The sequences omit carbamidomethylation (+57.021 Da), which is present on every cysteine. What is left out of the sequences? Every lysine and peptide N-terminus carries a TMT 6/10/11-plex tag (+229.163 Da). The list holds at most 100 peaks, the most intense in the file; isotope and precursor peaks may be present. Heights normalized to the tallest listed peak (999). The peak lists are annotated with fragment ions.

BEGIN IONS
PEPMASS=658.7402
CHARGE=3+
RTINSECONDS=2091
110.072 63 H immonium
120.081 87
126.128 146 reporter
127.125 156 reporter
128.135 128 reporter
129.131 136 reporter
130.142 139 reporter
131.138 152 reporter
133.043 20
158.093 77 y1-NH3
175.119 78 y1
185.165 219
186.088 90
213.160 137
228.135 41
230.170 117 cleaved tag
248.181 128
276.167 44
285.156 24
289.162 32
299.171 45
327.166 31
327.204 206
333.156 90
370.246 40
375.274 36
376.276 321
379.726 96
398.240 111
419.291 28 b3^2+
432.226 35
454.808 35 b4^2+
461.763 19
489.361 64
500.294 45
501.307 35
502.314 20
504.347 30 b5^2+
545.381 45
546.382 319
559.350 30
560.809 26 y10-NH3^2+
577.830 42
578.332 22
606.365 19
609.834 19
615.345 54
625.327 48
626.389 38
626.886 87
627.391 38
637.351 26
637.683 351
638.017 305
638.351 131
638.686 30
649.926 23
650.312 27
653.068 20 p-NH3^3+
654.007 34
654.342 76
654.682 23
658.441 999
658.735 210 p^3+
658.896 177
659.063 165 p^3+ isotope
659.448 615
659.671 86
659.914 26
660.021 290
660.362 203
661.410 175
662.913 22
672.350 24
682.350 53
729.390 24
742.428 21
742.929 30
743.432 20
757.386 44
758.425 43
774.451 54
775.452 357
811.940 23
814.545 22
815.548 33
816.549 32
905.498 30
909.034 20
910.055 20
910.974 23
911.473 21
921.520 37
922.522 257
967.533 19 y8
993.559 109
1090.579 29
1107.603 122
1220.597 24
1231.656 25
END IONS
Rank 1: KLHAVVETLVNHR
Estimated confidence: 85%
Also possible: n/a
Elemental formula: C83[13C]8H154N24[15N]2O22
Precursor mass error: +2.4 ppm
Matched intensity: 18%
Cleavages seen: 4 of 12
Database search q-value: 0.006
Species: Rattus norvegicus
Observed mass: 1973.199 Da

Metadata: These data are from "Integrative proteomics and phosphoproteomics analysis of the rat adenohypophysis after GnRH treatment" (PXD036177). The biological source of the sample is Rattus norvegicus. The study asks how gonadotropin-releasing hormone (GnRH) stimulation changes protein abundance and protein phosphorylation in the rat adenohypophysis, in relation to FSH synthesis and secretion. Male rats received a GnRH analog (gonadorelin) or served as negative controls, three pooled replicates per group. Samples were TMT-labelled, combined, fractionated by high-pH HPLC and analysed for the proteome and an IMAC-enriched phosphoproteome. Sample details: material: adenohypophysis; multiplexed conditions: negative control and GnRH (gonadorelin) treated. The proteins had been digested by trypsin. The instrument was Q Exactive HF, and the fragmentation method was HCD.